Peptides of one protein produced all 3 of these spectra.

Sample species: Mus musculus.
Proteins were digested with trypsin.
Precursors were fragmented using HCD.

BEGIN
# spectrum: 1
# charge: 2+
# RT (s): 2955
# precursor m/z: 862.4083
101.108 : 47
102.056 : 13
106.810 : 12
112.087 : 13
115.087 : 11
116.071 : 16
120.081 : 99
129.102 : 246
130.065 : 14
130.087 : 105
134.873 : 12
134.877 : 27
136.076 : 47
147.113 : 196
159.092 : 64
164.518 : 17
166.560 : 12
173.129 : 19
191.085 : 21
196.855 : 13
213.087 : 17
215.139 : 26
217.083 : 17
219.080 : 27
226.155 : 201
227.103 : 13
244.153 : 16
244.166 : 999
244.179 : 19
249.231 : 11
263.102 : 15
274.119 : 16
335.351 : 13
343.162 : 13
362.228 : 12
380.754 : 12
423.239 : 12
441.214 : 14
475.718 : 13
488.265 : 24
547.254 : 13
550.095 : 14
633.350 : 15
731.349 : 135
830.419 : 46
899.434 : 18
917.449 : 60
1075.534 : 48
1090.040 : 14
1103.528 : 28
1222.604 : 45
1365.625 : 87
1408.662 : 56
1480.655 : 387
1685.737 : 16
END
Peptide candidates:
* SMLRQDVSWFDDPK (prob. 99%)
Fragment matches:
y2: 244.166
b12: 1480.655
y1-H2O: 129.102
y2-H2O: 226.155
y1: 147.113
b6: 731.349
y1-NH3: 130.087
immonium F: 120.081
b11: 1365.625
immonium W: 159.092
b8: 917.449
a9: 1075.534
immonium K: 101.108
b7: 830.419
b9: 1103.528
b2: 219.080
b4: 488.265
a2: 191.085
b8-H2O: 899.434
internal DP: 213.087
internal SW: 274.119
internal FD: 263.102
immonium R-NH3: 112.087
internal QDV: 343.162

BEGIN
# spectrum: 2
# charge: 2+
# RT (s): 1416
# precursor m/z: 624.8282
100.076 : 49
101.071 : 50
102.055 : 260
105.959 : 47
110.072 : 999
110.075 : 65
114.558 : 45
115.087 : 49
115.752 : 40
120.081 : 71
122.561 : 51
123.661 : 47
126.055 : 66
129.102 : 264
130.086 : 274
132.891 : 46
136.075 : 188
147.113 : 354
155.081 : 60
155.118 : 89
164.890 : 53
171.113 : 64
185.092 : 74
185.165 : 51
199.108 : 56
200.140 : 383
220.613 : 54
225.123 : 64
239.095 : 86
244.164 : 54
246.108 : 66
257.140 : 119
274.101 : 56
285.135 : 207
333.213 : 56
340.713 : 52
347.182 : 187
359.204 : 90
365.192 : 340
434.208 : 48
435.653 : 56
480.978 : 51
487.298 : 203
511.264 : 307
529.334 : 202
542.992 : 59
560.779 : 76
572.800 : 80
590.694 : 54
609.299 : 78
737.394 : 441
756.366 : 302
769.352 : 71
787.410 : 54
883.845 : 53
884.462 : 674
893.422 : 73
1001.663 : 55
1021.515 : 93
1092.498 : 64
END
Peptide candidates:
* NIHFSYPSRK (prob. 99%)
Fragment matches:
immonium H: 110.072
y7: 884.462
y6: 737.394
a2: 200.140
y1: 147.113
b3: 365.192
y8^2: 511.264
y1-NH3: 130.086
y1-H2O: 129.102
internal HF: 285.135
y4: 487.298
immonium Y: 136.075
b3-H2O: 347.182
internal HF-CO: 257.140
y8: 1021.515
internal PS: 185.092
immonium F: 120.081

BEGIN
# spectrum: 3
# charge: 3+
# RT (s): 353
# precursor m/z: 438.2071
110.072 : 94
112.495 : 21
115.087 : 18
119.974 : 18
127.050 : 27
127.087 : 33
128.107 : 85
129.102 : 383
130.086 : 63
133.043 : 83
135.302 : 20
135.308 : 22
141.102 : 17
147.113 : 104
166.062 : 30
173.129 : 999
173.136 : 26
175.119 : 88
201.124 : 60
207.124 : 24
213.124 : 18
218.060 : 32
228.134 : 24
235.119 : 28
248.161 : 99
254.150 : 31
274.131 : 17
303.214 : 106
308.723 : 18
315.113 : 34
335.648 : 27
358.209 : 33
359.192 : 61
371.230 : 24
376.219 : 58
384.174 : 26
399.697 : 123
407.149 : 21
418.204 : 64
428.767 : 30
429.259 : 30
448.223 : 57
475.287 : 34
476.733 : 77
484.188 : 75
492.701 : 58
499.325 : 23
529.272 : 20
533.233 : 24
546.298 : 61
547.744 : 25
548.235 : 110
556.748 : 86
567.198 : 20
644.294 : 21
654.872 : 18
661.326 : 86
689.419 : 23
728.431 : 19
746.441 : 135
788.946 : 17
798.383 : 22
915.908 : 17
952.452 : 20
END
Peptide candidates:
* SIC[Carbamidomethyl]GPHDQDRK (prob. 99%)
Fragment matches:
a2: 173.129
y1-H2O: 129.102
y6^2: 399.697
y9-NH3^2: 548.235
y2: 303.214
y1: 147.113
immonium H: 110.072
y9^2: 556.748
y5: 661.326
immonium C(cam): 133.043
y8^2: 476.733
y1-NH3: 130.086
y4: 546.298
b2: 201.124
y7^2: 448.223
internal C[Carbamidomethyl]GP: 315.113
internal C[Carbamidomethyl]G: 218.060
internal PH: 235.119
y9-H2O^2: 547.744
internal PH-CO: 207.124
y6: 798.383
y5-NH3: 644.294
y8: 952.452
y4-NH3: 529.272

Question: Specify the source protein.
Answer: ATP-dependent translocase ABCB1 (Abcb1a, P21447).

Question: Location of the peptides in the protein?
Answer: NIHFSYPSRK (392-401), SICGPHDQDRK (667-677), SMLRQDVSWFDDPK (791-804).

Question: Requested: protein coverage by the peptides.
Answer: 3%, that is 35 of 1276 residues.